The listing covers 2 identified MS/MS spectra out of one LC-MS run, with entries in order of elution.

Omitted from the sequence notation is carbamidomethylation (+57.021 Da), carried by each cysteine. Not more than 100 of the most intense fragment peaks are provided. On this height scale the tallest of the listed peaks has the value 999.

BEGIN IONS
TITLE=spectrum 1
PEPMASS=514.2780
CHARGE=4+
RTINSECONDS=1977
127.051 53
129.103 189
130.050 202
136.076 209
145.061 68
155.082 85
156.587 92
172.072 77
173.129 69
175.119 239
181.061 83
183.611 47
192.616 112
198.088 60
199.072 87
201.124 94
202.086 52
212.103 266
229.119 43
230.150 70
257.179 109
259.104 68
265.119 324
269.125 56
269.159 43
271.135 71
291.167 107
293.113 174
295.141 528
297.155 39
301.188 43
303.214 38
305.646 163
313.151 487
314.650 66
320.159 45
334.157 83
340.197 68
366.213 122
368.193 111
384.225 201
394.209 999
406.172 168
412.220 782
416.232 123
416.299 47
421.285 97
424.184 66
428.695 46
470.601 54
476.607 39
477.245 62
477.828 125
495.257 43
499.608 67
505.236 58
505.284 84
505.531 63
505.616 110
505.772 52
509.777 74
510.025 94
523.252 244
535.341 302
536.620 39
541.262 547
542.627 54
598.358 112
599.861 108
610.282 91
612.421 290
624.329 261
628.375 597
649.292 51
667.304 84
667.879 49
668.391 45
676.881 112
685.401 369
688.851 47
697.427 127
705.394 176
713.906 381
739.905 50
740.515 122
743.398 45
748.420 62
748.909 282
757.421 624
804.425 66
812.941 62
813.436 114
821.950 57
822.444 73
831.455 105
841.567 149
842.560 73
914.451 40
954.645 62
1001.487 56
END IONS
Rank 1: PGGTVESGNGEDLTKVPLKR
Posterior probability: 99%
Alternatives: nothing close
Molecular formula: C87H148N26O31 | Monoisotopic mass: 2053.0804 Da | Stretches of unproven order: P1-G2
Peak assignments: 175.119 y1, 303.214 y2, 416.299 y3, 257.179 y4^2, 612.421 y5, 740.515 y6, 841.567 y7, 421.285 y7^2, 954.645 y8, 477.828 y8^2, 535.341 y9^2, 599.861 y10^2, 628.375 y11^2, 685.401 y12^2, 713.906 y13^2, 757.421 y14^2, 505.284 y14^3, 821.950 y15^2, 155.082 b2, 212.103 b3, 313.151 b4, 412.220 b5, 541.262 b6, 676.881 y12-NH3^2, 705.394 y13-NH3^2, 748.420 y14-H2O^2, 748.909 y14-NH3^2, 812.941 y15-H2O^2, 813.436 y15-NH3^2, 295.141 b4-H2O, 394.209 b5-H2O, 523.252 b6-H2O, 610.282 b7-H2O, 667.304 b8-H2O, 384.225 a5, 509.777 precursor-H2O^4, 510.025 precursor-NH3^4, 127.051 int. SG-H2O, 145.061 int. SG, 172.072 int. GN, 173.129 int. TV-CO, 201.124 int. TV, 229.119 int. VE, 230.150 int. TK, 259.104 int. SGN, 505.616 y14^3 iso1, 822.444 y15^2 iso1

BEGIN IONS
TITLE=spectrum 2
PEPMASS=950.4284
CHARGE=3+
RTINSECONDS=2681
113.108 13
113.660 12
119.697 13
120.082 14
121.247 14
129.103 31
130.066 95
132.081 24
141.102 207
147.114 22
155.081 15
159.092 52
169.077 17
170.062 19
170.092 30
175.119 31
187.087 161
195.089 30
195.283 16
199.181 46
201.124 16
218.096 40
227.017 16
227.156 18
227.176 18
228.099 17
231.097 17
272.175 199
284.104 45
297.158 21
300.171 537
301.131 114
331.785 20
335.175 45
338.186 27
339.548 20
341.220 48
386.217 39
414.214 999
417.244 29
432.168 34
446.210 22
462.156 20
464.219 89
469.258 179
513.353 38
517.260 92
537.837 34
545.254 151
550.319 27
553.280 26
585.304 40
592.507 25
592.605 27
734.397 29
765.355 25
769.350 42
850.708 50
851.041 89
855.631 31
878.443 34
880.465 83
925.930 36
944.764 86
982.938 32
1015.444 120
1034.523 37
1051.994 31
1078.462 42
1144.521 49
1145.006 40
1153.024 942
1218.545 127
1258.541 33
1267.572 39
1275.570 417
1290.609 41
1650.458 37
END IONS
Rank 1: LWNMPENNGLHARWDYSATEEGMK
Posterior probability: 90%
Alternatives: nothing close
Molecular formula: C124H181N35O39S2 | Monoisotopic mass: 2848.2697 Da | Stretches of unproven order: L1-W2, P5-N8, G9-D15, Y16-S17, A18-E20, G22-M23
Peak assignments: 147.114 y1, 335.175 y3, 464.219 y4, 765.355 y7, 1015.444 y9, 925.930 y16^2, 1153.024 y20^2, 1218.545 y21^2, 1275.570 y22^2, 850.708 y22^3, 300.171 b2, 414.214 b3, 545.254 b4, 129.103 y1-H2O, 446.210 y4-H2O, 1144.521 y20-NH3^2, 272.175 a2, 386.217 a3, 517.260 a4, 944.764 precursor-NH3^3, 231.097 int. TE, 301.131 int. WN, 432.168 int. WNM, 159.092 immonium W, 851.041 y22^3 iso1

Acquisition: Material from Homo sapiens was analysed. The enzyme used for digestion was trypsin. Tandem mass spectra were obtained by HCD.